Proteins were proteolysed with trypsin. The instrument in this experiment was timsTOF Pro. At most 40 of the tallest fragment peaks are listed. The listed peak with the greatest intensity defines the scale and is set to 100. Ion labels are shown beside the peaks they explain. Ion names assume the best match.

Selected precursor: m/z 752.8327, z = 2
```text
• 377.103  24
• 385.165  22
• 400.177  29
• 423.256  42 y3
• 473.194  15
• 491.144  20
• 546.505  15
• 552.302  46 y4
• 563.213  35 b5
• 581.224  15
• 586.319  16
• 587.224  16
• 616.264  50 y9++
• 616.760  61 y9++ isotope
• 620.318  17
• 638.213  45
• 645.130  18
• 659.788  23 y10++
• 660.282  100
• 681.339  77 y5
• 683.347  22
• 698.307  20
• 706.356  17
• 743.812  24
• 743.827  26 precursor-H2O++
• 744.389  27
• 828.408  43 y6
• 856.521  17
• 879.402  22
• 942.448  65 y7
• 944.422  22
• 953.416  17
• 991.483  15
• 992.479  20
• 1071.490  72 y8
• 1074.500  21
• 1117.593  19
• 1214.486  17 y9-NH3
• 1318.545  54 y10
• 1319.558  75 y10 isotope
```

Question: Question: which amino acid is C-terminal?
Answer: Residue: lysine (K).

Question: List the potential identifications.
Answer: SVSC(cam)ENFEEYLK
Match confidence: firm, 99%

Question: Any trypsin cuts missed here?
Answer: Missed cleavages: none.

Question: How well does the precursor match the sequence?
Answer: The error is -2.9 ppm, given a calculated m/z of 752.8349.

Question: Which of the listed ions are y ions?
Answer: y3, y4, y5, y6, y7, y8, y9 and y10.

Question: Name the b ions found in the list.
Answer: b5.